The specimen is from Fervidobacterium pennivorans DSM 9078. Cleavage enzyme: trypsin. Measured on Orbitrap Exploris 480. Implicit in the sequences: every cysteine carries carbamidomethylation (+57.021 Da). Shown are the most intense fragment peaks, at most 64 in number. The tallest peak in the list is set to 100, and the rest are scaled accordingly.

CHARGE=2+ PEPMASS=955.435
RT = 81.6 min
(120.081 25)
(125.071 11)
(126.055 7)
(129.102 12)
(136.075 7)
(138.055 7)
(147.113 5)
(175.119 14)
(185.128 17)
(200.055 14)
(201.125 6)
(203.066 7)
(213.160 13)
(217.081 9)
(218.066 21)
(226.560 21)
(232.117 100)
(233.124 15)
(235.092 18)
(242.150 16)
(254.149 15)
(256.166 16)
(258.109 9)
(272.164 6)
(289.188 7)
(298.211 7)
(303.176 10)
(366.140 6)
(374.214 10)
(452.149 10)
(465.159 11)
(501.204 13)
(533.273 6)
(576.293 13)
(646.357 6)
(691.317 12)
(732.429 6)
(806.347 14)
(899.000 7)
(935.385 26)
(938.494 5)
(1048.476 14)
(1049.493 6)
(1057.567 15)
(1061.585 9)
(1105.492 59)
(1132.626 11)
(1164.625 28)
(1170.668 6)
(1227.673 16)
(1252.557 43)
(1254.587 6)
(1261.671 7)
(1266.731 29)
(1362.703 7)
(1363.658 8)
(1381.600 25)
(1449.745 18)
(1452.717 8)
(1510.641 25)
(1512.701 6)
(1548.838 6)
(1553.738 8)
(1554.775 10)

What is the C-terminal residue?
Arginine (R).

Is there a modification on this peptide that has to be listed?
None.

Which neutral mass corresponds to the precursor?
It is 1908.855 Da, since (m/z − 1.00728) × 2 gives that value.

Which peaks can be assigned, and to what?
175.12 (y(1)+ +R), 303.18 (y(3)+ +AG), 374.21 (y(4)+ +A), 576.29 (y(6)+ +MA), 691.32 (y(7)+ +D), 806.35 (y(8)+ +D), 935.39 (y(9)+ +E), 1048.48 (y(10)+ +L), 1105.49 (y(11)+ +G), 1252.56 (y(12)+ +F), 1381.60 (y(13)+ +E), 1510.64 (y(14)+ +E), 272.16 (b(3)+ +ASL), 254.15 (b(3)-H2O+), 120.08 (immonium F)

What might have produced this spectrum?
ASLQEEFGLEDDMAAAGR [almost certain, 99%]

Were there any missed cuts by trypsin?
The peptide contains none.

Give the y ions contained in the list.
y1, y3, y4, y6, y7, y8, y9, y10, y11, y12, y13 and y14.

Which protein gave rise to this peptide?
Hydrogenase, Fe-only (Ferpe_0862, H9UBT3), residues 231 to 248.

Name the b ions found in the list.
b3.